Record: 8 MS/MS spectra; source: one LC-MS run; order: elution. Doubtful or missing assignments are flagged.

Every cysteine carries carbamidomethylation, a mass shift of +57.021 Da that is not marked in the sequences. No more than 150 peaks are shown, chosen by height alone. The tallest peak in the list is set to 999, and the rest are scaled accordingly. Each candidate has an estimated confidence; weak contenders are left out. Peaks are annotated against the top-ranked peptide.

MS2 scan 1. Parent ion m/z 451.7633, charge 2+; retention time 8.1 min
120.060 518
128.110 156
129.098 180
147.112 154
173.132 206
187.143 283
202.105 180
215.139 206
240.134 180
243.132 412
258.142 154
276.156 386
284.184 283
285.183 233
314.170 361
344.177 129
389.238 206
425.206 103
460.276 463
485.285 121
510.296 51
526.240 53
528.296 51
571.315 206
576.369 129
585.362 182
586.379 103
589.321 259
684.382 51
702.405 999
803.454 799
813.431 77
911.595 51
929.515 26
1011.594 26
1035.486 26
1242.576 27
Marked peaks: {"147.112": "y1+ +K", "276.156": "y2+ +E", "389.238": "y3+ +L", "460.276": "y4+ +A", "589.321": "y5+ +E", "702.405": "y6+ +I", "803.454": "y7+ +T", "258.142": "y2-H2O+", "571.315": "y5-H2O+", "173.132": "a2+", "187.143": "TI-CO internal", "215.139": "TI internal", "243.132": "IE internal", "314.170": "IEA internal"}
Peptide candidates:
#1 VTIEALEK 0.99

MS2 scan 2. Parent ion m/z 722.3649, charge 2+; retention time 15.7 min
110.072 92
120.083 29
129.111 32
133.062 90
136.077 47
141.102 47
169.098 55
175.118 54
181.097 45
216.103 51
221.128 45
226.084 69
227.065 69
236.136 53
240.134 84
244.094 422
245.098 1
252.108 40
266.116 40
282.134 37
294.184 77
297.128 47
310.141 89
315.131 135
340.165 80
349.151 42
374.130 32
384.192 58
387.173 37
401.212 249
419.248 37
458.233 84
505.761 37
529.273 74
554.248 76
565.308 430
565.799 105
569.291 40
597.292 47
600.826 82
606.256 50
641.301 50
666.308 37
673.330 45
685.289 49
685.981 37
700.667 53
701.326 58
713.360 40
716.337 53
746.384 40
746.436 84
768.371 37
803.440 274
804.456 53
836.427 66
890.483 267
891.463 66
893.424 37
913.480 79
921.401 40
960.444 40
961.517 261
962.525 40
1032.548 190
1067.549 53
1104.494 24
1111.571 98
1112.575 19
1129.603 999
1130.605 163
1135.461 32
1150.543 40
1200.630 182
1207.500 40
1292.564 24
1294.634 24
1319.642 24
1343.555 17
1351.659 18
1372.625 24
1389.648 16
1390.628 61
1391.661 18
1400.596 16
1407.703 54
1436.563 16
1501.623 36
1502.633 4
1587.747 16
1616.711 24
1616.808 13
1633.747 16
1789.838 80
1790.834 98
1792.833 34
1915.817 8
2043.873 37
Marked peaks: {"294.184": "y2+ +FK", "746.436": "y6+", "803.440": "y7+ +G", "890.483": "y8+ +S", "961.517": "y9+ +A", "1032.548": "y10+ +A", "1129.603": "y11+ +P", "565.308": "y11++", "1200.630": "y12+ +A", "600.826": "y12++", "244.094": "b2+ +DQ", "315.131": "b3+ +A", "554.248": "b6+ +PAA", "641.301": "b7+ +S", "1150.543": "b12+", "1111.571": "y11-H2O+", "226.084": "b2-H2O+", "227.065": "b2-NH3+", "713.360": "precursor-H2O++", "141.102": "AP-CO internal", "169.098": "AP internal", "240.134": "APA internal", "340.165": "PNQ internal", "384.192": "PAASG internal", "120.083": "imm. F", "245.098": "b2+ isotope", "962.525": "y9+ isotope", "1112.575": "y11-H2O+ isotope", "1130.605": "y11+ isotope"}
Peptide candidates:
#1 DQAPAASGPNQIFK 0.99

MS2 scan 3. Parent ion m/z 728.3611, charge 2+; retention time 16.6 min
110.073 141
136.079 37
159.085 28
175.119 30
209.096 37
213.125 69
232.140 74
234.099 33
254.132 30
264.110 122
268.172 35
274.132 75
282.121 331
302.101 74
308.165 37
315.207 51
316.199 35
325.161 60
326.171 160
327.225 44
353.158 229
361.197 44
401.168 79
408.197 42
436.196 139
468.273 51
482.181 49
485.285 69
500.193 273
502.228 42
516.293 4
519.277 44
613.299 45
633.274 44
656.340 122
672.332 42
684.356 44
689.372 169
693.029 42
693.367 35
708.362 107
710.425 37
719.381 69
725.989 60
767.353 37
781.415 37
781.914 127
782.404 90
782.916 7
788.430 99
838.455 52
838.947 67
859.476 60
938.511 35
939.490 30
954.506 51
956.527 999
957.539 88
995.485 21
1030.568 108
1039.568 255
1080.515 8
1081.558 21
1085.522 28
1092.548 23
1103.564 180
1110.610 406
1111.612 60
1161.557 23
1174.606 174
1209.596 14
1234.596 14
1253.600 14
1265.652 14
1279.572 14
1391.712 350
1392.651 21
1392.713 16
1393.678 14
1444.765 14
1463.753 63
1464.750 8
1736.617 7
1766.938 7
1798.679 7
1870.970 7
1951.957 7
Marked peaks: {"175.119": "y1+ +R", "361.197": "y2+ +W", "519.277": "y4+ +GT", "689.372": "y6+ +GL", "788.430": "y7+ +V", "859.476": "y8+ +A", "956.527": "y9+ +P", "1103.564": "y10+ +M[Oxidation]", "1174.606": "y11+ +A", "656.340": "y12++ +H", "282.121": "b3+ +SGH", "353.158": "b4+ +A", "500.193": "b5+ +M[Oxidation]", "767.353": "b8+ +PAV", "938.511": "y9-H2O+", "939.490": "y9-NH3+", "1039.568": "y10-CH4SO+", "1110.610": "y11-CH4SO+", "264.110": "b3-H2O+", "436.196": "b5-CH4SO+", "482.181": "b5-H2O+", "325.161": "a4+", "110.073": "imm. H", "957.539": "y9+ isotope", "1111.612": "y11-CH4SO+ isotope"}
Peptide candidates:
#1 SGHAM[Oxidation]PAVGLGTWR 0.99

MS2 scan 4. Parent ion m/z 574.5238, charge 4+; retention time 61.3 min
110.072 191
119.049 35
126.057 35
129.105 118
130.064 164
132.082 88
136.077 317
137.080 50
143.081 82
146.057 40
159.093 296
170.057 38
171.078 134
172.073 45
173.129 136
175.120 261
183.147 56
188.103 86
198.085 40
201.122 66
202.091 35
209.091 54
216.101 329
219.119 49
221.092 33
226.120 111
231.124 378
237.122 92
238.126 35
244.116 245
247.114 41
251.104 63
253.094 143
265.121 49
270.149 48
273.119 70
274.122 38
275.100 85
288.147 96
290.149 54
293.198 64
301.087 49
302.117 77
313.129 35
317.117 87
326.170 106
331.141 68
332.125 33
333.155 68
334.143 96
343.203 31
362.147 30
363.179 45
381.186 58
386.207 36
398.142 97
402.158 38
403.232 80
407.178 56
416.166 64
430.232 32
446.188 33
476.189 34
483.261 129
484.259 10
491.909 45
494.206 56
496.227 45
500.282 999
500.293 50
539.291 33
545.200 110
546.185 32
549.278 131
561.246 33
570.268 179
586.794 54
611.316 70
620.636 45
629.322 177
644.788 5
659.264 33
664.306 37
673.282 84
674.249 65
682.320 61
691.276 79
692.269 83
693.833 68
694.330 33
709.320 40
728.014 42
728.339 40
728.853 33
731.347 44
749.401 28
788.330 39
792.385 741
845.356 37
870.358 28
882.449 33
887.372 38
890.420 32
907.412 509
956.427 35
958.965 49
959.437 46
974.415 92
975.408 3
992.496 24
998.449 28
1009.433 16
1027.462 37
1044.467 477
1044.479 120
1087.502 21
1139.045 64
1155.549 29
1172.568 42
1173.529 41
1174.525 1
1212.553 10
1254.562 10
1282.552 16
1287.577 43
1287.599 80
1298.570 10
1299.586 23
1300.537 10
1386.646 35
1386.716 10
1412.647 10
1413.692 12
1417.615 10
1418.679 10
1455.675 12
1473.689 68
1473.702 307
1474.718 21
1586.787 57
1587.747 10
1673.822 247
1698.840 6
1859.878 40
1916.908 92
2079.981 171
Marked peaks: {"175.120": "y1+ +R", "290.149": "y2+ +D", "403.232": "y3+ +L", "500.282": "y4+ +P", "629.322": "y5+ +E", "792.385": "y6+ +Y", "907.412": "y7+ +D", "1044.479": "y8+ +H", "1172.568": "y9+ +K", "586.794": "y9++", "1287.599": "y10+ +D", "1386.646": "y11+ +V", "693.833": "y11++", "1473.702": "y12+ +S", "491.909": "y12+++", "1586.787": "y13+ +I", "1673.822": "y14+ +S", "1859.878": "y15+ +W", "620.636": "y15+++", "1916.908": "y16+ +G", "958.965": "y16++", "2079.981": "y17+ +Y", "216.101": "b2+ +NT", "273.119": "y2-NH3+", "386.207": "y3-NH3+", "483.261": "y4-NH3+", "611.316": "y5-H2O+", "1027.462": "y8-NH3+", "1155.549": "y9-NH3+", "1455.675": "y12-H2O+", "728.339": "y12-H2O++", "728.853": "y12-NH3++", "198.085": "b2-H2O+", "691.276": "b6-H2O+", "692.269": "b6-NH3+", "188.103": "a2+", "570.268": "precursor-NH3++++", "221.092": "YG internal", "237.122": "TY-CO internal", "253.094": "HD internal", "265.121": "TY internal", "313.129": "GWS-H2O internal", "326.170": "PLD internal", "331.141": "GWS internal", "430.232": "SVDK internal", "494.206": "YGWS internal", "545.200": "HDYE internal", "110.072": "imm. H", "136.077": "imm. Y", "159.093": "imm. W", "137.080": "imm. Y isotope", "238.126": "TY-CO internal isotope", "694.330": "y11++ isotope"}
Peptide candidates:
#1 NTYGWSISVDKHDYEPLDR 0.99

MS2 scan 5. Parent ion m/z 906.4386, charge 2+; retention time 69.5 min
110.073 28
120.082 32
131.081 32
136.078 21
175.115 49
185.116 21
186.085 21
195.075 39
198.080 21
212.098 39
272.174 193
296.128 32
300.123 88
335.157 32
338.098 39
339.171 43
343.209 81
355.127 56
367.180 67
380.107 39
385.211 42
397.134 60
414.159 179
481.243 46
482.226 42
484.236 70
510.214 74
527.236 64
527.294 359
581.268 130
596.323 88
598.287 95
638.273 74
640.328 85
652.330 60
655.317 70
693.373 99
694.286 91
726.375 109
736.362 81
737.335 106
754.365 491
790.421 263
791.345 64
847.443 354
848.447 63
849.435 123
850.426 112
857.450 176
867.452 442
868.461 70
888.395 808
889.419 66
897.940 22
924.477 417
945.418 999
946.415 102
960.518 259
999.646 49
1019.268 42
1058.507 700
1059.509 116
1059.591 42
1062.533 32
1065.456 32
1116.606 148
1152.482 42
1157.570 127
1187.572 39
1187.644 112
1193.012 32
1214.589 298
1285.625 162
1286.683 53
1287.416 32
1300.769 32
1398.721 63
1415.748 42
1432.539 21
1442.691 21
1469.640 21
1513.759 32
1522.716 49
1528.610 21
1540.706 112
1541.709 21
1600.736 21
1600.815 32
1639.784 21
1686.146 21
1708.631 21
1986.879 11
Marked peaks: {"175.115": "y1+ +R", "272.174": "y2+ +P", "343.209": "y3+ +A", "527.294": "y5+ +PS", "694.286": "y6+ +S[Phospho]", "791.345": "y7+ +P", "888.395": "y8+ +P", "945.418": "y9+ +G", "1058.507": "y10+ +L", "1157.570": "y11+ +V", "1214.589": "y12+ +G", "1285.625": "y13+ +A", "1398.721": "y14+ +L", "1513.759": "y15+ +D", "414.159": "b4+", "527.236": "b5+ +L", "598.287": "b6+ +A", "655.317": "b7+ +G", "754.365": "b8+ +V", "867.452": "b9+ +L", "924.477": "b10+ +G", "1469.640": "b15+", "1540.706": "b16+ +A", "596.323": "y6-H3PO4+", "693.373": "y7-H3PO4+", "790.421": "y8-H3PO4+", "847.443": "y9-H3PO4+", "960.518": "y10-H3PO4+", "1059.591": "y11-H3PO4+", "1116.606": "y12-H3PO4+", "1187.644": "y13-H3PO4+", "1415.748": "y15-H3PO4+", "195.075": "b2-NH3+", "397.134": "b4-NH3+", "510.214": "b5-NH3+", "581.268": "b6-NH3+", "638.273": "b7-NH3+", "736.362": "b8-H2O+", "737.335": "b8-NH3+", "849.435": "b9-H2O+", "850.426": "b9-NH3+", "1522.716": "b16-H2O+", "726.375": "a8+", "857.450": "precursor-H3PO4++", "897.940": "precursor-NH3++", "484.236": "PSDLA internal", "848.447": "y9-H3PO4+ isotope", "868.461": "b9+ isotope", "946.415": "y9+ isotope", "1059.509": "y10+ isotope", "1541.709": "b16+ isotope"}
Peptide candidates:
#1 NPSDLAGVLGPPS[Phospho]PSAPR 0.99

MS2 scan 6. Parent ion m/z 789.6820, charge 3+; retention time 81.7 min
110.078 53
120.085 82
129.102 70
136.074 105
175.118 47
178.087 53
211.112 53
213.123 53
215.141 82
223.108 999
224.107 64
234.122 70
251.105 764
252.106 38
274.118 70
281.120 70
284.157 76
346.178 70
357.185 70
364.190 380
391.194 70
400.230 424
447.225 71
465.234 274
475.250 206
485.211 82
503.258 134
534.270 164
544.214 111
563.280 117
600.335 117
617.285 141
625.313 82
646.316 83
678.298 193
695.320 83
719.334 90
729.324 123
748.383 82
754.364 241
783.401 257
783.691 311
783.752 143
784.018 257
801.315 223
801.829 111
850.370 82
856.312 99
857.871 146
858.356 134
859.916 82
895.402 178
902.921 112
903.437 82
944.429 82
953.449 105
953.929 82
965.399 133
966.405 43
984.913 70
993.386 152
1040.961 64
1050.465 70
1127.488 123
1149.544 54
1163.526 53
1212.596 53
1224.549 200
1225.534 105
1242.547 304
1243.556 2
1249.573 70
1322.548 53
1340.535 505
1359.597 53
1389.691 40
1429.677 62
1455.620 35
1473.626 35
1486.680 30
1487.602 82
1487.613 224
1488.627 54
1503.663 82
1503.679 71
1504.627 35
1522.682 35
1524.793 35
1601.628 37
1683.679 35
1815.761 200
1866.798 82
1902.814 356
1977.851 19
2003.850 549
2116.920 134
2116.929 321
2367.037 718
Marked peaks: {"175.118": "y1+ +R", "400.230": "y3+ +PQ", "856.312": "y7+", "993.386": "y8+ +H", "1340.535": "y11+ +PSY", "1487.602": "y12+ +F", "1601.628": "y13+ +N", "801.315": "y13++", "857.871": "y14++ +L", "1815.761": "y15+ +T", "1902.814": "y16+ +S", "2003.850": "y17+ +T", "2116.929": "y18+ +L", "251.105": "b2+ +SY", "364.190": "b3+ +L", "465.234": "b4+ +T", "895.402": "y8-H3PO4+", "1242.547": "y11-H3PO4+", "695.320": "y12-H3PO4++", "1503.663": "y13-H3PO4+", "902.921": "y16-H3PO4++", "953.449": "y17-H3PO4++", "1050.465": "y18-NH3++", "346.178": "b3-H2O+", "447.225": "b4-H2O+", "748.383": "b7-H2O+", "223.108": "a2+", "783.691": "precursor-H2O+++", "2367.037": "precursor+", "485.211": "PSYH internal", "136.074": "imm. Y", "252.106": "b2+ isotope", "784.018": "precursor-H2O+++ isotope", "1243.556": "y11-H3PO4+ isotope"}
Peptide candidates:
#1 SYLTSTLNFPSYHDSSS[Phospho]PQR 0.50
#2 SYLTSTLNFPSYHDS[Phospho]SSPQR 0.25
#3 SYLTSTLNFPSYHDSS[Phospho]SPQR 0.20

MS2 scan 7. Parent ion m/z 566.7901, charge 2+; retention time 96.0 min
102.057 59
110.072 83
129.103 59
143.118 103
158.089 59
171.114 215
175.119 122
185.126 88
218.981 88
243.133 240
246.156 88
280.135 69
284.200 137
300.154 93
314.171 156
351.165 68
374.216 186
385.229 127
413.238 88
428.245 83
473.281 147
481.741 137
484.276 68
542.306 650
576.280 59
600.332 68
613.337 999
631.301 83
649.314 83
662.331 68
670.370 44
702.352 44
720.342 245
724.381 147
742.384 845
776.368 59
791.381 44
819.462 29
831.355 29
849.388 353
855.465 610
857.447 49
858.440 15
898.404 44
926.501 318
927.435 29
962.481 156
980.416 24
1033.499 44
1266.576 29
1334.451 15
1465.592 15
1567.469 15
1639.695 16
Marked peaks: {"175.119": "y1+ +R", "246.156": "y2+ +A", "374.216": "y3+ +Q", "473.281": "y4+ +V", "720.342": "y6+ +SC", "849.388": "y7+ +E", "962.481": "y8+ +L", "481.741": "y8++", "1033.499": "y9+ +A", "171.114": "b2+ +VA", "284.200": "b3+ +L", "413.238": "b4+ +E", "143.118": "a2+", "314.171": "ALE internal"}
Peptide candidates:
#1 VALESCVQAR 0.99

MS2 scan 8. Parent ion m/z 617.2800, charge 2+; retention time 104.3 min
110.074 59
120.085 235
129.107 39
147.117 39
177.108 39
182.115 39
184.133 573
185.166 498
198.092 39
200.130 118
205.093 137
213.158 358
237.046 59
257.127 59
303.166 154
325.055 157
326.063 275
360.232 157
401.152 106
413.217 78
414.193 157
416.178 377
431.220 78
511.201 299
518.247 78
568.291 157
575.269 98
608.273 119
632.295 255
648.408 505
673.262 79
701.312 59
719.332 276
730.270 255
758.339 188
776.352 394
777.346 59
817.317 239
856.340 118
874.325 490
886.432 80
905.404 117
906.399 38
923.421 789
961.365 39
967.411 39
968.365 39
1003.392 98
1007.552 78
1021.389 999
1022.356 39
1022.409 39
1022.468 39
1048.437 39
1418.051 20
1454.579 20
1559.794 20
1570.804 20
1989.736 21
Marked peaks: {"673.262": "y6+", "730.270": "y7+ +G", "817.317": "y8+ +S", "874.325": "y9+ +G", "1021.389": "y10+ +F", "511.201": "y10++", "213.158": "b2+ +LV", "360.232": "b3+ +F", "303.166": "y3-H3PO4+", "431.220": "y4-H3PO4+", "518.247": "y5-H3PO4+", "575.269": "y6-H3PO4+", "632.295": "y7-H3PO4+", "719.332": "y8-H3PO4+", "776.352": "y9-H3PO4+", "923.421": "y10-H3PO4+", "1003.392": "y10-H2O+", "1022.468": "y11-H3PO4+", "185.166": "a2+", "568.291": "precursor-H3PO4++", "608.273": "precursor-H2O++"}
Peptide candidates:
#1 LVFGSGGSQSS[Phospho]K 0.70
#2 LVFGSGGSQS[Phospho]SK 0.30

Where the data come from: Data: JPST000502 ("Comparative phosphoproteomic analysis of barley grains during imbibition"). Recorded for this sample: organism: Hordeum vulgare; strain: Golden Promise; material: embryo; extract: phosphopeptide enrichment (HAMMOC, titania). Proteins were cut into peptides with trypsin. The instrument used was TripleTOF 5600.